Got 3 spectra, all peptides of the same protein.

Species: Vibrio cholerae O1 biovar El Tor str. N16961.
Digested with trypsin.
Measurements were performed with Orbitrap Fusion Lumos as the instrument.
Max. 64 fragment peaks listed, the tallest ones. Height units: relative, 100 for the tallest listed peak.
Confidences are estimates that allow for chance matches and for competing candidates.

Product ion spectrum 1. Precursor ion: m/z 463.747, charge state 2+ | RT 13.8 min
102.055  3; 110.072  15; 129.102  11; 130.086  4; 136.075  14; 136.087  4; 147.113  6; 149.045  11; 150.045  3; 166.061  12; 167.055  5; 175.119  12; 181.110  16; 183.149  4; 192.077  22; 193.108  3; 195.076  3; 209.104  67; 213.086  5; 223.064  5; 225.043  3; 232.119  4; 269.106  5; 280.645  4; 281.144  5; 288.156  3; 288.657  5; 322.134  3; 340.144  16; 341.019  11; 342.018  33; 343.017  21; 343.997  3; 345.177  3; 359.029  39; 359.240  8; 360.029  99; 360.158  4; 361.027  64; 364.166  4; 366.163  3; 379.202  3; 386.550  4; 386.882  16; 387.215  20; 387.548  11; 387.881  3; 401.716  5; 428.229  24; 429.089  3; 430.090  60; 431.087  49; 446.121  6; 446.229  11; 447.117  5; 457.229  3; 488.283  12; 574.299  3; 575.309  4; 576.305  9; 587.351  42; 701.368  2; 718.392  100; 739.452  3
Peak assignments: 175.119 y(1) +R; 359.240 y(3) +LA; 488.283 y(4) +E; 587.351 y(5) +V; 718.392 y(6) +M; 428.229 y(7)++ +H; 209.104 b(2) +AH; 340.144 b(3) +M; 701.368 y(6)-NH3; 322.134 b(3)-H2O; 181.110 a(2); 360.158 internal-MVE; 102.055 imm(E); 110.072 imm(H)
Top candidate: AHMVELAR (firm, 99%)

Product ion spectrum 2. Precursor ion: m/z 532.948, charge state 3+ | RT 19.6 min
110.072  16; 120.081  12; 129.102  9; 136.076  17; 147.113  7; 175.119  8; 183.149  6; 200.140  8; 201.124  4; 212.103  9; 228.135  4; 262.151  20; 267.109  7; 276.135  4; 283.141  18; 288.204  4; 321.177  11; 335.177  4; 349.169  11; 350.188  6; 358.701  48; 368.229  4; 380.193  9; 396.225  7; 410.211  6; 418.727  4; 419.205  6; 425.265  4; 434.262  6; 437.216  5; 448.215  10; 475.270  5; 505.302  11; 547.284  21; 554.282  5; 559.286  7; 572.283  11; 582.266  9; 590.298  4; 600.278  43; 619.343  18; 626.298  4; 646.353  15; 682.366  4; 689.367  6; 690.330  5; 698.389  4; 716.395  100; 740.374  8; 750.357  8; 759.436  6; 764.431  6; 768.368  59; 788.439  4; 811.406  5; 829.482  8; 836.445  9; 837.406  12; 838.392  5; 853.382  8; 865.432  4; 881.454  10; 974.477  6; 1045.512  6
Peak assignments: 147.113 y(1) +K; 321.177 y(3) +SS; 434.262 y(4) +I; 505.302 y(5) +A; 619.343 y(6) +N; 716.395 y(7) +P; 358.701 y(7)++; 829.482 y(8) +L; 267.109 b(2) +EH; 380.193 b(3) +L; 437.216 b(4) +G; 600.278 b(5) +Y; 349.169 b(6)++ +P; 768.368 b(7) +A; 881.454 b(8) +L; 129.102 y(1)-H2O; 698.389 y(7)-H2O; 350.188 y(7)-NH3++; 419.205 b(4)-H2O; 582.266 b(5)-H2O; 750.357 b(7)-H2O; 572.283 a(5); 740.374 a(7); 201.124 internal-IS; 212.103 internal-PN; 283.141 internal-PNA; 396.225 internal-ALPN; 110.072 imm(H); 136.076 imm(Y)
Top candidate: EHLGYPALPNAISSK (firm, 99%)
Probable co-eluting peptide: IGFHNTYHLAYEQEHLR, charge 4, m/z 532.76; its peaks: 175.119 y(1); 288.204 y(2); 425.265 y(3); 682.366 y(5); 811.406 y(6); 974.477 y(7); 1045.512 y(8)

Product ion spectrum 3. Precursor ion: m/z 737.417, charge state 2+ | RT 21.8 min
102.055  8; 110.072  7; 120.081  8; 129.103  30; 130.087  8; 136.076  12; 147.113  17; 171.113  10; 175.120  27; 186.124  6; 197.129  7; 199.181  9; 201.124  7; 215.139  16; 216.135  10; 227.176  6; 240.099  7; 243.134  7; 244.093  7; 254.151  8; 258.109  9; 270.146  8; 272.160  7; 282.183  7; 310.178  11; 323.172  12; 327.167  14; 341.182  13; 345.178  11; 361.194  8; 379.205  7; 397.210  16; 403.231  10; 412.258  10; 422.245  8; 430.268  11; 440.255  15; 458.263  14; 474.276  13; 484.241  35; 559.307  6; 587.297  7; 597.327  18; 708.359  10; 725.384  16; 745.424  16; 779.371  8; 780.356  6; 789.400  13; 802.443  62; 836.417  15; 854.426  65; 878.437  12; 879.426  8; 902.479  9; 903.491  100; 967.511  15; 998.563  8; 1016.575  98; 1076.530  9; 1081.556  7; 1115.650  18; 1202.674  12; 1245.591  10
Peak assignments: 175.120 y(1) +R; 403.231 y(3) +LD; 745.424 y(7); 802.443 y(8) +G; 903.491 y(9) +T; 1016.575 y(10) +L; 1115.650 y(11) +V; 1202.674 y(12) +S; 171.113 b(2) +LG; 272.160 b(3) +T; 458.263 b(5) +SV; 998.563 y(10)-H2O; 254.151 b(3)-H2O; 341.182 b(4)-H2O; 440.255 b(5)-H2O; 430.268 a(5); 197.129 internal-LT-H2O; 215.139 internal-LT; 345.178 internal-GTSV
Top candidate: LGTSVLTGGTLALDR (firm, 99%)

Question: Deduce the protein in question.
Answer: Glutamate 5-kinase (proB, Q9KPT8).

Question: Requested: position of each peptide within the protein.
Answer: LGTSVLTGGTLALDR (18-32), AHMVELAR (33-40), EHLGYPALPNAISSK (65-79).

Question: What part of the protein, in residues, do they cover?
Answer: Residues covered: 38; residues in the protein: 377; coverage: 10%.